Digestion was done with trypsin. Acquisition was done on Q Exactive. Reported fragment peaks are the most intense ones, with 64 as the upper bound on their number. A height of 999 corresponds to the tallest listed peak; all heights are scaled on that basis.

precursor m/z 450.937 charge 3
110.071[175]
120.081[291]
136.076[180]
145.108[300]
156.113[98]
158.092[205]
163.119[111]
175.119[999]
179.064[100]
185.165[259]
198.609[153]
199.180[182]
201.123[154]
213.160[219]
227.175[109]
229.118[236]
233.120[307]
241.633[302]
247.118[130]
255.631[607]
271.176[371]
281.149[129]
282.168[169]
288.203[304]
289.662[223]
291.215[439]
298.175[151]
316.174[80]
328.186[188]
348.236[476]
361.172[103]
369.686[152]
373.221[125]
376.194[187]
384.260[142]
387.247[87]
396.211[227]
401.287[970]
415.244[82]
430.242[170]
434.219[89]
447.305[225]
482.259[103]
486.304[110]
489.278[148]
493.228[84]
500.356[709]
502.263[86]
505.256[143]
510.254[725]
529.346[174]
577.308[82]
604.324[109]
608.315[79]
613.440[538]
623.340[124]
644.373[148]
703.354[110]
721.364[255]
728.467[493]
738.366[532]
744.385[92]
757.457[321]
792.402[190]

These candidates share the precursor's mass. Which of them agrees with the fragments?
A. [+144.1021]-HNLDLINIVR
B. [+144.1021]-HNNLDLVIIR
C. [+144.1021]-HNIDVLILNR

B, that is, [+144.1021]-HNNLDLVIIR.

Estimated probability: 99%
Labelled peaks:
y1: 175.119
y2: 288.203
y3: 401.287
y4: 500.356
y5: 613.440
y6: 728.467
b1: 282.168
b2: 396.211
b2(2+): 198.609
b3: 510.254
b3(2+): 255.631
b4: 623.340
b5: 738.366
b5(2+): 369.686
y1-NH3: 158.092
y2-NH3: 271.176
y3-NH3: 384.260
b3-NH3: 493.228
b3-NH3(2+): 247.118
b5-NH3(2+): 361.172
a3: 482.259
internal LV-CO: 185.165
internal II-CO: 199.180
internal LD-CO: 201.123
internal LV: 213.160
internal II: 227.175
internal LD: 229.118
internal DLV: 328.186
imm(H): 110.071
intact tag: 145.108